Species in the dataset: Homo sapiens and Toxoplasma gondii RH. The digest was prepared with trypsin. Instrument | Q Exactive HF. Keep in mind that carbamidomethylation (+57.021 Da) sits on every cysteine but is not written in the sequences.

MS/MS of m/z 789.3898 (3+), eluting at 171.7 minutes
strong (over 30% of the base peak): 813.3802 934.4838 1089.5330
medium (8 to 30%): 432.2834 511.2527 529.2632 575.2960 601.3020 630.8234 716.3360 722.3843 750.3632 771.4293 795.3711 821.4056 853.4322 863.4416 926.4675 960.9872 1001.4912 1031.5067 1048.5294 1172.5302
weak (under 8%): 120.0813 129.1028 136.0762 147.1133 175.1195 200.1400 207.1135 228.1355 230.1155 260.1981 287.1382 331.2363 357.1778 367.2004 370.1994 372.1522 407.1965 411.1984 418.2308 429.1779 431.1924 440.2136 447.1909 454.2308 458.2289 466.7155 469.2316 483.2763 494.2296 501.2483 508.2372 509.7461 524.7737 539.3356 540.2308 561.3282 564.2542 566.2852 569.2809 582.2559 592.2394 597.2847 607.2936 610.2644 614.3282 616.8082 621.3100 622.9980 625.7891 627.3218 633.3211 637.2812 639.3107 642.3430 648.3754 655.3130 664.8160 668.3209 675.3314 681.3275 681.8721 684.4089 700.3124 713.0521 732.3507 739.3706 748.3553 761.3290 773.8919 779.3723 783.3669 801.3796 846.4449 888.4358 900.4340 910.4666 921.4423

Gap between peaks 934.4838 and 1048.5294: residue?
They sit 114.0456 apart, and that matches asparagine (N) (residue mass 114.0429).

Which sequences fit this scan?
LPLHCEIANTQYLPDFSYGK
Reliability: very high, 99%

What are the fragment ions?
imm. F at 120.0813; y1-H2O at 129.1028; imm. Y at 136.0762; y1 at 147.1133; int(TQ) at 230.1155; int(ANT) at 287.1382; y3 at 367.2004; y7 2+ at 407.1965; int(PDFS) at 447.1909; y4 at 454.2308; int(PLHC) at 508.2372; b9 2+ at 524.7737; b10-H2O 2+ at 566.2852; b10 2+ at 575.2960; y5 at 601.3020; int(PLHCE) at 637.2812; y6 at 716.3360; b6-H2O at 732.3507; b6 at 750.3632; y7-H2O at 795.3711; y7 at 813.3802; b7 at 863.4416; y8 at 926.4675; b8 at 934.4838; b9-NH3 at 1031.5067; b9 at 1048.5294; y9 at 1089.5330